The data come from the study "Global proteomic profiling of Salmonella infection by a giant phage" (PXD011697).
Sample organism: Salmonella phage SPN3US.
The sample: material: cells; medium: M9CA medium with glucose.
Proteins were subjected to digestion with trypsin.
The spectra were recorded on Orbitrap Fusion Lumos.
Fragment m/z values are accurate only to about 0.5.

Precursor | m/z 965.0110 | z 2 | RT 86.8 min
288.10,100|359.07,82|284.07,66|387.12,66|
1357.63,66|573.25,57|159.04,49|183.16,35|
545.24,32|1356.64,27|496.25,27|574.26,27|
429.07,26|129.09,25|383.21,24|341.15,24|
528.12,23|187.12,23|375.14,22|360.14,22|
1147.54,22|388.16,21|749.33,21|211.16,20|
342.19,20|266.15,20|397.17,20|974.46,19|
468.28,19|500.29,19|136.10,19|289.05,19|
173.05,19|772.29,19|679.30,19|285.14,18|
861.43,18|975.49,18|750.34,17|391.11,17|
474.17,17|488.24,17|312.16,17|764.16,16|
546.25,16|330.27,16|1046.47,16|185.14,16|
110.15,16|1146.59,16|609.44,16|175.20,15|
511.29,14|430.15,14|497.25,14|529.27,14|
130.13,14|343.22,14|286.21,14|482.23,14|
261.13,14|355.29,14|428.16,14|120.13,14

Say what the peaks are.
284.07 is y2+, 383.21 is y3+, 496.25 is y4+, 609.44 is y5+, 1146.59 is y10+, 1356.64 is y12+, 173.05 is b2+, 288.10 is b3+, 387.12 is b4+, 573.25 is b5+, 129.09 is y1-H2O+, 266.15 is y2-H2O+, 359.07 is a4+, 545.24 is a5+, 110.15 is immonium H, 120.13 is immonium F, 159.04 is immonium W, 388.16 is b4+ isotope, 574.26 is b5+ isotope

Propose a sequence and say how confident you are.
- GDDVWPITSTTFILVHK	confident, 99%

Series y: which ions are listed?
y2, y3, y4, y5, y10 and y12.